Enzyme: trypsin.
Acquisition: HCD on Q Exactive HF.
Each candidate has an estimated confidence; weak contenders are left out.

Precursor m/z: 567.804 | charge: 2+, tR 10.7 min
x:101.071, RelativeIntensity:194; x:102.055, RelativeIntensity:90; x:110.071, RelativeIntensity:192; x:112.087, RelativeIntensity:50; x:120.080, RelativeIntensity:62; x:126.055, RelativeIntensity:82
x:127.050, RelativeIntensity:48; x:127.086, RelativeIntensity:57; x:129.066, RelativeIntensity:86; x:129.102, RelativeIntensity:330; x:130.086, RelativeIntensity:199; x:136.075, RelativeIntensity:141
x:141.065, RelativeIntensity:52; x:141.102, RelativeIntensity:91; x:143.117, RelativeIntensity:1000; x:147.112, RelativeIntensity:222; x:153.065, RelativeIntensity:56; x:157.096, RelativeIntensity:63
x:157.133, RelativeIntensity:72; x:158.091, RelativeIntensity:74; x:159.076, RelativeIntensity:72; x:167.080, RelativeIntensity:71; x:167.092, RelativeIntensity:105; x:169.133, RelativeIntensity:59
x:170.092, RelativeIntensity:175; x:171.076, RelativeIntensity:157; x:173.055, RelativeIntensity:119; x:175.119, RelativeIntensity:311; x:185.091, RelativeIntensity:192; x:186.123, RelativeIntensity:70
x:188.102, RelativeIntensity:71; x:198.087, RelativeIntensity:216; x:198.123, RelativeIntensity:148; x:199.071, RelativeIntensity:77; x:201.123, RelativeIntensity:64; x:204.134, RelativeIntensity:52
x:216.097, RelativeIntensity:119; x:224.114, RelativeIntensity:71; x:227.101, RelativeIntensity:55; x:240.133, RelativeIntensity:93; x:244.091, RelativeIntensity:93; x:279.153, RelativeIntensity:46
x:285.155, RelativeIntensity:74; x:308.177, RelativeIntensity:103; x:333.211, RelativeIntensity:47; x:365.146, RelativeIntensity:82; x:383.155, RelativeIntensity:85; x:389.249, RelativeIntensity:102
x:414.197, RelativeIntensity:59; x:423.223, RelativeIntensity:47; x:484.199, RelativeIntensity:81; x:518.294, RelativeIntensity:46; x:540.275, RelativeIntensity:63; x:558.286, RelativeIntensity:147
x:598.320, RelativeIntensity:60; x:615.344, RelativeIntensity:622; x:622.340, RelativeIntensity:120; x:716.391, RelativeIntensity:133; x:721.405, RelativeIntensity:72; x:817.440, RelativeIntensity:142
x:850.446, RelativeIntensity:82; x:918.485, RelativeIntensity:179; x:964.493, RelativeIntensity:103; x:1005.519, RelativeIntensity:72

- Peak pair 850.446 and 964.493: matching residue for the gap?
  The gap comes to 114.047. The residue that fits is asparagine (N), residue mass 114.043.

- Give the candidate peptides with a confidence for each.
  [Carbamidomethyl]-INEVTSTSVK
Estimated confidence: fairly confident

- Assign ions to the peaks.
  102.06: Imm-E; 129.10: y1-H2O; 130.09: y1-NH3; 143.12: a1; 147.11: y1; 285.16: b2; 333.21: y3; 414.20: b3; 622.34: y6; 721.41: y7; 850.45: y8; 964.49: y9

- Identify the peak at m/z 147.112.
  m/z 147.112: y1, the last residue (K), charge 1+.

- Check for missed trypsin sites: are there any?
  None present.

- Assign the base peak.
  The signal at m/z 143.117 is annotated a1: the first residue (I), charge 1+, minus CO.